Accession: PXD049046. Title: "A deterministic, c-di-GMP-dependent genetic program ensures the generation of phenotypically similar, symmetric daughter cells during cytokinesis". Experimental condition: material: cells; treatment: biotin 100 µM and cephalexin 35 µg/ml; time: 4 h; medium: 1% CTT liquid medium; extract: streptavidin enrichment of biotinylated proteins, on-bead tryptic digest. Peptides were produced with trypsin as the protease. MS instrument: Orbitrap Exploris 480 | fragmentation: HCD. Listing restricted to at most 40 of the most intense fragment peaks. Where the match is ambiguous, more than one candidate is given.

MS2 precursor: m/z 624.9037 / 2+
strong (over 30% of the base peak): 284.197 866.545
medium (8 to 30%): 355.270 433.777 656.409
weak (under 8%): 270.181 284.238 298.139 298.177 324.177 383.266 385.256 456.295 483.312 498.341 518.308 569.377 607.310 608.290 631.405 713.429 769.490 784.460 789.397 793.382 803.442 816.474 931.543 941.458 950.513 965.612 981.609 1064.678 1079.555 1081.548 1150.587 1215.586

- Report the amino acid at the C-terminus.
  R = arginine.

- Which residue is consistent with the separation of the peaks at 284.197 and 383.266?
  The separation is 99.069, consistent with valine (V) at residue mass 99.068.

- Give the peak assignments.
  456.295 = y4; 569.377 = y5; 656.409 = y6; 769.490 = y7; 866.545 = y8; 433.777 = y8 2+; 965.612 = y9; 483.312 = y9 2+; 1064.678 = y10; 284.197 = b3; 383.266 = b4; 355.270 = a4; 270.181 = int(AVV); 298.177 = int(PIS)

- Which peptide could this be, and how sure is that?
  LAVVPISLPALR (near certain)
Apparently also in the isolation window: AHIEGVEGFFASQLPLR [z=3] - 385.256 = y3; 498.341 = y4; 713.429 = y6; 793.382 = b8; 931.543 = y8